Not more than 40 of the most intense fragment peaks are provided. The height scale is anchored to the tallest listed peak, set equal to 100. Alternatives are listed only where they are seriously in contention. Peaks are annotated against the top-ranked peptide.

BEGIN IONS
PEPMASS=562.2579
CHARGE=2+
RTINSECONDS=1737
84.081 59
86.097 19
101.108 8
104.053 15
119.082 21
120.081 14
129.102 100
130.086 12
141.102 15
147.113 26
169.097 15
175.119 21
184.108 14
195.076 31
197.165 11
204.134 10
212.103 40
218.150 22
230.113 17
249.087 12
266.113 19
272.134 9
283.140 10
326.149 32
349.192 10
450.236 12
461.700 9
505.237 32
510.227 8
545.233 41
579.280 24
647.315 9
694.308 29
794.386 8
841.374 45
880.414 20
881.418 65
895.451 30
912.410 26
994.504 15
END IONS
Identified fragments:
147.113	y1 +K
218.150	y2 +A
349.192	y3 +M
450.236	y4 +T
579.280	y5 +E
694.308	y6 +D
841.374	y7 +F
912.410	y8 +A
505.237	y9(2+) +P
212.103	b2 +NP
283.140	b3 +A
545.233	b5 +FD
129.102	y1-H2O
130.086	y1-NH3
195.076	b2-NH3
266.113	b3-NH3
184.108	a2
141.102	internal PA-CO
169.097	internal PA
84.081	imm(K-NH3)
101.108	imm(K)
104.053	imm(M)
120.081	imm(F)
Putative peptide: NPAFDETMAK, probability 0.99
Modifications: none
Chemical formula: C48H74N12O17S
Theoretical neutral mass: 1122.5016 Da
Precursor error: -0.3 ppm
Matched intensity: 66%
Backbone bonds with an ion: 9 of 9
Species: Paracoccus denitrificans
Neutral mass: 1122.501 Da
Order not shown by the fragments: none

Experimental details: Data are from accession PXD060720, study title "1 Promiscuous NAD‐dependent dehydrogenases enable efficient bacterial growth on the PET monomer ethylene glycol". organism=Paracoccus denitrificans SD1. Conditions of this sample: material: cells. Enzyme used for proteolysis: trypsin. These are HCD spectra acquired on Orbitrap Exploris 480.